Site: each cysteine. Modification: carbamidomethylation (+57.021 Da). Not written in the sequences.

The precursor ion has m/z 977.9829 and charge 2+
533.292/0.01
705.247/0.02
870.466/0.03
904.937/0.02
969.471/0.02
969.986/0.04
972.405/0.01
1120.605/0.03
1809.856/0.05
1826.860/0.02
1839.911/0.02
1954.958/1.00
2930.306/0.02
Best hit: DNSQNYIHISIHSAEVK
Estimated confidence: 90%
Modified residues: none
Molecular formula: C84H131N25O29
Precursor mass error: -1.6 ppm
Cleavages seen: 6 of 16
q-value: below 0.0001
Stretches of unproven order: N2-I7, S10-H12, S13-V16
Fragment annotation:
533.292/0.01 = y5
705.247/0.02 = b6-NH3
870.466/0.03 = y8
904.937/0.02 = b16 2+
969.471/0.02 = precursor-NH3 2+
969.986/0.04 = unknown
972.405/0.01 = b8
1120.605/0.03 = y10
1809.856/0.05 = unknown
1826.860/0.02 = unknown
1839.911/0.02 = y16
1954.958/1.00 = precursor
2930.306/0.02 = unknown

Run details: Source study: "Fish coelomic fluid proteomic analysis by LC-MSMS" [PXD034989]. The proteins underwent trypsin digestion. Acquisition instrument: timsTOF Pro.